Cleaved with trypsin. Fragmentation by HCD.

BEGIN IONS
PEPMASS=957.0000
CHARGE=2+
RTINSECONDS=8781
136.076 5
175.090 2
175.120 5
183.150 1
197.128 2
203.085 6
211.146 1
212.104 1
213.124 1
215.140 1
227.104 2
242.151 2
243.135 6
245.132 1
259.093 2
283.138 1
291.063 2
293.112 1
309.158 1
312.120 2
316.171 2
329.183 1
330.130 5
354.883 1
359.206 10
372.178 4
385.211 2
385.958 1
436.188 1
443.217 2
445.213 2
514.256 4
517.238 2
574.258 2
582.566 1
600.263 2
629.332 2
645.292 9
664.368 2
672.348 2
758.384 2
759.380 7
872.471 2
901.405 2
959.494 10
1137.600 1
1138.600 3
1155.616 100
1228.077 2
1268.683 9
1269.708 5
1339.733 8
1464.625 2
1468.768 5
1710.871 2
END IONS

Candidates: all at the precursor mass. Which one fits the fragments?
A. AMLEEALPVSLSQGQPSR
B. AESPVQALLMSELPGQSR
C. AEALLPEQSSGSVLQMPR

Option A.

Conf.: high, 99%
Fragment assignments: 1155.616 is y11 | 359.206 is y3 | 959.494 is y9 | 1268.683 is y12 | 645.292 is b6 | 1339.733 is y13 | 759.380 is y7 | 243.135 is internal-LE | 203.085 is b2 | 175.120 is y1 | 1468.768 is y14 | 330.130 is internal-EEA | 372.178 is internal-LEE | 1138.600 is y11-NH3 | 445.213 is b4 | 312.120 is internal-EEA-H2O | 175.090 is a2 | 872.471 is y8 | 443.217 is internal-LEEA | 672.348 is y6 | 316.171 is b3 | 574.258 is b5 | 259.093 is internal-EE | 758.384 is b7 | 197.128 is internal-PV | 211.146 is internal-LP | 215.140 is internal-LE-CO | 1137.600 is y11-H2O | 245.132 is internal-ML | 183.150 is internal-LP-CO | 329.183 is internal-LSQ